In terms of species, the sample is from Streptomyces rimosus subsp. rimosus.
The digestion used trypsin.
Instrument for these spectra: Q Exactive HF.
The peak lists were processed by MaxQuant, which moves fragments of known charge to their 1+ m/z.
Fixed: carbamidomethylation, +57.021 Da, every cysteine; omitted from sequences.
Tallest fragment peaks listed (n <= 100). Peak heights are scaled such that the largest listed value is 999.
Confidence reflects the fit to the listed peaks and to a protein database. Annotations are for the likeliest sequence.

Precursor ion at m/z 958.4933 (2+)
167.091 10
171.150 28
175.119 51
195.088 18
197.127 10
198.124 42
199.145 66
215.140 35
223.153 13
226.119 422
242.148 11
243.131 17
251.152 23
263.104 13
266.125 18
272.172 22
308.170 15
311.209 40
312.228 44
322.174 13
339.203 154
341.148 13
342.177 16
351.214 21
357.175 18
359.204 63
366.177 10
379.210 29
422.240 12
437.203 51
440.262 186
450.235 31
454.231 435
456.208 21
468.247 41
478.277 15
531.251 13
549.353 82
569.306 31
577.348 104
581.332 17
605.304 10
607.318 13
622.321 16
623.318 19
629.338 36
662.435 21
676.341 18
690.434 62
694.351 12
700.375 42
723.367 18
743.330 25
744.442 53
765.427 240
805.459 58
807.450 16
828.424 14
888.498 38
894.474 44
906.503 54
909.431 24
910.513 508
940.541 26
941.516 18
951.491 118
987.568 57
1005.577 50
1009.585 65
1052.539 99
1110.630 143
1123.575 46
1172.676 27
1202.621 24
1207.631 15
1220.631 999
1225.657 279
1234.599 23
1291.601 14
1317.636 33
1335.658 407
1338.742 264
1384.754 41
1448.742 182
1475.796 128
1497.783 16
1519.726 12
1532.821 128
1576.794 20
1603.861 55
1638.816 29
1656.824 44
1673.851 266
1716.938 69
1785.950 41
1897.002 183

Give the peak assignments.
  175.119 y1 +R
  272.172 y2 +P
  440.262 y4 +PA
  569.306 y5 +E
  765.427 y7 +PV
  894.474 y8 +E
  951.491 y9 +G
  1052.539 y10 +T
  1123.575 y11 +A
  1220.631 y12 +P
  1335.658 y13 +D
  1448.742 y14 +I
  1576.794 y15 +Q
  1673.851 y16 +P
  243.131 b2 +EL
  468.247 b4 +PQ
  581.332 b5 +I
  1202.621 y12-H2O
  1317.636 y13-H2O
  1656.824 y16-NH3
  828.424 y16-H2O^2+
  322.174 b3-H2O
  450.235 b4-H2O
  215.140 a2
  339.203 int LPQ
  357.175 int QID
  454.231 int PQID
  456.208 int PATGE
  622.321 int PQIDPA

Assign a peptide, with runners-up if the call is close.
ELPQIDPATGEPVEPAPR
Estimated confidence: high

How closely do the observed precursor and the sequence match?
That is an error of +1.7 ppm, since the calculated m/z is 958.4916.